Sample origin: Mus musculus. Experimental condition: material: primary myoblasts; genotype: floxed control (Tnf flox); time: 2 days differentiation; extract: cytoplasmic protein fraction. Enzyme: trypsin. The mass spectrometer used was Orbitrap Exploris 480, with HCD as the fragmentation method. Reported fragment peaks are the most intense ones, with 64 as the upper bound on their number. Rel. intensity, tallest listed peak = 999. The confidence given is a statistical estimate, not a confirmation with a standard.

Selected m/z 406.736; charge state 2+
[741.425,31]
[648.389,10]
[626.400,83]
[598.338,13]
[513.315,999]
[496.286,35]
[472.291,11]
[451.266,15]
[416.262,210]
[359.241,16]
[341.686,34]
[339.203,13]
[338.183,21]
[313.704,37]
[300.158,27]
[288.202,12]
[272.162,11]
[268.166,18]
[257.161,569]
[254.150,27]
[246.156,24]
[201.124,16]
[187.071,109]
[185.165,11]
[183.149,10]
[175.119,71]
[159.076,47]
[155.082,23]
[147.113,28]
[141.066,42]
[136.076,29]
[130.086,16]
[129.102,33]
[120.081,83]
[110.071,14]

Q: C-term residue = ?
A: R = arginine.

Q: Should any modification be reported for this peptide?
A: No modifications to list.

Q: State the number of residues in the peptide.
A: Residues: 8.

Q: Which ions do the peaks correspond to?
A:
155.082: internal-PG
159.076: a2
175.119: y1
187.071: b2
246.156: y2
257.161: y5²⁺
268.166: internal-LPG
272.162: a3
300.158: b3
313.704: y6²⁺
339.203: internal-PGIA
359.241: y3
416.262: y4
496.286: y5-NH3
513.315: y5
626.400: y6
741.425: y7

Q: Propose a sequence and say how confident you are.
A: ADLPGIAR
Est. probability: 99%

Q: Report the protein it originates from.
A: Dynactin subunit 2 (Dctn2, Q99KJ8), residues 7 to 14.

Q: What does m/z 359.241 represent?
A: Ion: y3. m/z: 359.241. Corresponds to the last 3 residues (IAR), charge 1+.

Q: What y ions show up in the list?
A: y1, y2, y3, y4, y5, y6 and y7.

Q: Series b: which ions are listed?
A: b2 and b3.